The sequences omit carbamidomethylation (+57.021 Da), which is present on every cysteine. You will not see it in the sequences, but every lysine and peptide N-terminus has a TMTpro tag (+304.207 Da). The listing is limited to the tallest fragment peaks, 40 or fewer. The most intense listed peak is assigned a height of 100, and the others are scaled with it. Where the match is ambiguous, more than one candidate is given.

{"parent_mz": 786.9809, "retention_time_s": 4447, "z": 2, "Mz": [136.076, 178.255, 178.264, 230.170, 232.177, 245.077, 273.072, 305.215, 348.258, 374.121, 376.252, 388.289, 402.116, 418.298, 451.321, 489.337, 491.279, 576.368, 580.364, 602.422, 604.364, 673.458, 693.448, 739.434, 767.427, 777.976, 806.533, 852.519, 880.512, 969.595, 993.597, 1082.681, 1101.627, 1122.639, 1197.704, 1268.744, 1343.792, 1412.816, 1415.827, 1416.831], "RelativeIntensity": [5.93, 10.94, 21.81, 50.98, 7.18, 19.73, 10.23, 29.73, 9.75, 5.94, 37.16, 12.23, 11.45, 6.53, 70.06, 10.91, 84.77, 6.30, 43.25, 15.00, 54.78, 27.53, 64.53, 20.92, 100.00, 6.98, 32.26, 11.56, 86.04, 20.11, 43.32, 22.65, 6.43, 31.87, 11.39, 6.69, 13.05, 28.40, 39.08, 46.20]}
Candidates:
* ADLYILEK [confident]
Molecular formula: C61[13C]14H123N11[15N]4O20 | Theoretical neutral mass: 1571.9420 Da | Error: +3.3 ppm | Explained intensity: 69% | Backbone bonds with an ion: 7 of 7 | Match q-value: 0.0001 | From protein: Transcription elongation factor, mitochondrial (Tefm, Q5SSK3) | Protein positions: 228-235 | Organism: Mus musculus | Residues whose order the peaks leave open: none
Matched peaks: 136.076: immonium Y, 305.215: tag ion, 348.258: a(1), 376.252: b(1), 451.321: y(1), 491.279: b(2), 576.368: a(3), 580.364: y(2), 604.364: b(3), 693.448: y(3), 739.434: a(4), 767.427: b(4), 777.976: parent-H2O^2+, 806.533: y(4), 852.519: a(5), 880.512: b(5), 969.595: y(5), 993.597: b(6), 1082.681: y(6), 1122.639: b(7), 1197.704: y(7)

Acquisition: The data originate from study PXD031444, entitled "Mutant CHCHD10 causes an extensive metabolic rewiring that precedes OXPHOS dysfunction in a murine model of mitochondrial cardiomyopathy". The specimen is from Mus musculus. Sample details: material: heart. Enzyme: trypsin. Run on Orbitrap Fusion Lumos, fragmented with HCD.